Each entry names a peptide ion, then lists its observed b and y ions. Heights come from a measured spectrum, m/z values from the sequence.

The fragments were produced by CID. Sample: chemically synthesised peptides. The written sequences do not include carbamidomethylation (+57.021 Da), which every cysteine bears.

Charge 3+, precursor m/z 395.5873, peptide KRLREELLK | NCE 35
(130.602, 6) <y2^2>;
(147.113, 6) <y1>;
(260.197, 1) <y2>;
(277.698, 3) <b4^2>;
(342.219, 3) <b5^2>;
(373.281, 2) <y3>;
(406.741, 7) <b6^2>;
(450.779, 2) <y7^2>;
(463.283, 17) <b7^2>;
(519.825, 100) <b8^2>;
(528.830, 21) <y8^2>

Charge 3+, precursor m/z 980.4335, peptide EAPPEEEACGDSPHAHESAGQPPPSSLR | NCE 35
(753.425, 100) <y7>;
(834.416, 9) <y16^2>;
(877.932, 73) <y17^2>;
(938.505, 18) <y9>;
(963.956, 18) <y19^2>;
(1043.972, 27) <y20^2>;
(1079.490, 27) <y21^2>;
(1093.938, 55) <b21^2>;
(1144.011, 27) <y22^2>;
(1208.533, 18) <y23^2>;
(1321.580, 45) <y25^2>;
(1370.107, 18) <y26^2>

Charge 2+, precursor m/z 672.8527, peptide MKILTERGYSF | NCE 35
(253.118, 23) <y2>;
(260.143, 17) <b2>;
(315.156, 1) <y5^2>;
(358.704, 1) <b6^2>;
(373.227, 29) <b3>;
(416.182, 1) <y3>;
(430.201, 2) <y7^2>;
(436.755, 4) <b7^2>;
(465.265, 3) <b8^2>;
(473.203, 3) <y4>;
(486.311, 18) <b4>;
(543.285, 13) <y9^2>;
(546.797, 18) <b9^2>;
(587.359, 10) <b5>;
(590.313, 30) <b10^2>;
(607.332, 29) <y10^2>;
(629.304, 18) <y5>;
(716.401, 5) <b6>;
(758.347, 23) <y6>;
(859.394, 67) <y7>;
(872.502, 9) <b7>;
(929.524, 4) <b8>;
(972.479, 95) <y8>;
(1085.563, 100) <y9>;
(1092.587, 31) <b9>;
(1179.619, 8) <b10>;
(1213.658, 4) <y10>

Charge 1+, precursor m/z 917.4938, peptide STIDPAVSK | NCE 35
(333.213, 4) <y3>;
(404.250, 1) <y4>;
(417.198, 2) <b4>;
(501.303, 100) <y5>;
(585.288, 7) <b6>;
(616.330, 6) <y6>;
(684.356, 29) <b7>;
(729.414, 2) <y7>;
(771.388, 10) <b8>

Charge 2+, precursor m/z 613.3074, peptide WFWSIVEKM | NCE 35
(278.153, 11) <y2>;
(334.155, 27) <b2>;
(407.196, 10) <y3>;
(446.733, 2) <y7^2>;
(506.264, 25) <y4>;
(520.234, 16) <b3>;
(538.782, 6) <b8^2>;
(619.348, 3) <y5>;
(706.380, 35) <y6>;
(720.350, 7) <b5>;
(819.419, 10) <b6>;
(892.460, 100) <y7>;
(948.461, 15) <b7>;
(1039.528, 7) <y8>;
(1076.556, 13) <b8>

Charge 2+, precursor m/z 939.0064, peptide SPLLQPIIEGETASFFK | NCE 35
(298.176, 3) <b3>;
(411.260, 5) <b4>;
(528.282, 3) <y4>;
(539.319, 17) <b5>;
(669.851, 1) <y12^2>;
(700.366, 3) <y6>;
(733.880, 2) <y13^2>;
(749.456, 2) <b7>;
(862.540, 3) <b8>;
(886.430, 9) <y8>;
(895.490, 1) <y16^2>;
(991.582, 4) <b9>;
(1015.473, 7) <y9>;
(1128.557, 4) <y10>;
(1241.641, 2) <y11>;
(1338.694, 100) <y12>;
(1466.753, 14) <y13>;
(1579.837, 3) <y14>